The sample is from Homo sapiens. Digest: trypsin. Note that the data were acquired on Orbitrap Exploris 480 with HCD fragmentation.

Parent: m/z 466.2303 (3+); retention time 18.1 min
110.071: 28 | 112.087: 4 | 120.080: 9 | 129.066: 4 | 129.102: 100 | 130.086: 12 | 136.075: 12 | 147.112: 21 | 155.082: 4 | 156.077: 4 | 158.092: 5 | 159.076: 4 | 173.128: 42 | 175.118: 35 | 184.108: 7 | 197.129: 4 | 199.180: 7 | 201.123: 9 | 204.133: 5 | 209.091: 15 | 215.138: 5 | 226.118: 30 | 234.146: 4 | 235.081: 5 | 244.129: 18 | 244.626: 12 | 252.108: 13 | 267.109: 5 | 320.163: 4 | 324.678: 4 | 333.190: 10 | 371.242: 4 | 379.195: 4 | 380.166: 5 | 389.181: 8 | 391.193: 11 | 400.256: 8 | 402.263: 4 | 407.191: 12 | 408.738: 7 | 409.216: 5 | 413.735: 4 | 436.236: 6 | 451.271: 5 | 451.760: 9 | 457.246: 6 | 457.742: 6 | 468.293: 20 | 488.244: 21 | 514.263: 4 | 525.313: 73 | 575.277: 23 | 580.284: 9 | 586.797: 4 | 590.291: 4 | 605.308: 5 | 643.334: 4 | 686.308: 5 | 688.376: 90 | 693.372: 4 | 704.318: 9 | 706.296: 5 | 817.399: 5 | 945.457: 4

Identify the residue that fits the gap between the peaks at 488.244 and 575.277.
The spacing comes out at 87.033. That corresponds to serine (S), residue mass 87.032.

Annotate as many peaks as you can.
173.128  a2
175.118  y1
110.071  imm. H
575.277  y5
488.244  y4
244.626  y4^2+
391.193  y3
704.318  y6
580.284  b5
201.123  b2
380.166  internal NHQ
817.399  y7
686.308  y6-H2O
158.092  y1-NH3
112.087  imm. R-NH3
945.457  y8
693.372  b6

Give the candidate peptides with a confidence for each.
{"SINHQIESPSER": "99%"}